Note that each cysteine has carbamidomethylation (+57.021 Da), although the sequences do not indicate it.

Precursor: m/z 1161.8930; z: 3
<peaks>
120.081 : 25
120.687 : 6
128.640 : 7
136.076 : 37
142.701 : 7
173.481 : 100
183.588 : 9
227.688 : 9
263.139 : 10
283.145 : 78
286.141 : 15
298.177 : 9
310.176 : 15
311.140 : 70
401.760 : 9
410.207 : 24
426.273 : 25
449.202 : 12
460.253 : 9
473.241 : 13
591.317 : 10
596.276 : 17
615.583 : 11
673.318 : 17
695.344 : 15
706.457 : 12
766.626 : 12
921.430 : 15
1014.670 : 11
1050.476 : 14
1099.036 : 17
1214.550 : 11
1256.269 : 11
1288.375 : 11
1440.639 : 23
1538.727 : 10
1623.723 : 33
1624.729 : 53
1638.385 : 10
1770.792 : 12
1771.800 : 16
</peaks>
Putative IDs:
1. FYVADVYTDLTPLSKFPSPEYETFAEYYK	probable
Mods: none
Calculated monoisotopic mass: 3482.6486 Da
Matched intensity: 64%
Backbone bonds with an ion: 11 of 28
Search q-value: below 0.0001
Taxon: Homo sapiens
Observed mass: 3482.657 Da
Residues the ladder does not order: F1-Y2, A4-D5, Y7-K15, P17-Y21, T23-F24, A25-E26, Y28-K29
Ion assignments: 120.081: imm. F | 136.076: imm. Y | 263.139: internal YV | 283.145: a2 | 286.141: internal VAD | 298.177: internal PLS | 310.176: y2 | 311.140: b2 | 410.207: b3 | 426.273: internal PLSK | 449.202: internal YVAD | 460.253: internal SKFP | 473.241: y3 | 596.276: b5 | 673.318: y5 | 695.344: b6 | 921.430: y7 | 1050.476: y8 | 1623.723: y13 | 1624.729: y13 iso1 | 1770.792: y14 | 1771.800: y14 iso1

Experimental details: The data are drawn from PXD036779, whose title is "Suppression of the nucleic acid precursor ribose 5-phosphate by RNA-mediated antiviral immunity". This sample is of Homo sapiens origin. The sample: strain: HEK293 (PKR suppressed); material: cells; time: 48 h after transfection; extract: GFP-Trap pull-down, tryptic digest. Proteolysis: trypsin. MS/MS acquired on Orbitrap Fusion.